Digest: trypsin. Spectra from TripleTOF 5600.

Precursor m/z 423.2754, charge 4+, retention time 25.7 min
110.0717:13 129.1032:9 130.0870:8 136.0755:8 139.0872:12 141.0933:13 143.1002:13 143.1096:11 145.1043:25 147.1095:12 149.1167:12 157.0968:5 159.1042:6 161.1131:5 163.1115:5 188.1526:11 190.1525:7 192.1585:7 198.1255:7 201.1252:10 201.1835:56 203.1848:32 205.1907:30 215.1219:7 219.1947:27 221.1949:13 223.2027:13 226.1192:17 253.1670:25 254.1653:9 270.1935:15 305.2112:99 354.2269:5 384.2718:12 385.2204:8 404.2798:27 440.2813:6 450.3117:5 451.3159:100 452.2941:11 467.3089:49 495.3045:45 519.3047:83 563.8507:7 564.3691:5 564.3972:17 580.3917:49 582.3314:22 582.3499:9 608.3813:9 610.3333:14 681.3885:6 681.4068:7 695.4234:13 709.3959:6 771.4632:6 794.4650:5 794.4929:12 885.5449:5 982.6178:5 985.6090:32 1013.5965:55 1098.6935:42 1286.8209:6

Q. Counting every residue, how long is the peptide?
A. It has 9 residues.

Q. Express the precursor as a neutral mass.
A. 1689.072 Da [(m/z − 1.00728) × 4].

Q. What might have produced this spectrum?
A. [+304.2054]-VDIRPQLLK[+304.2054]
Posterior probability: 99%
Also possible: -

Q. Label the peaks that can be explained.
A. 305.2112 is cleaved tag, 385.2204 is int. DIR, 404.2798 is b1, 451.3159 is y1, 495.3045 is int. IRPQ, 519.3047 is b2, 563.8507 is b7 2+, 564.3972 is y2, 771.4632 is b4-NH3, 885.5449 is b5, 985.6090 is a6, 1013.5965 is b6, 1286.8209 is y8

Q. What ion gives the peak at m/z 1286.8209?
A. The peak at m/z 1286.8209 comes from y8, that is, the last 8 residues (DIRPQLLK), charge 1+.

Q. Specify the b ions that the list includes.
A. b1, b2, b5, b6 and b7.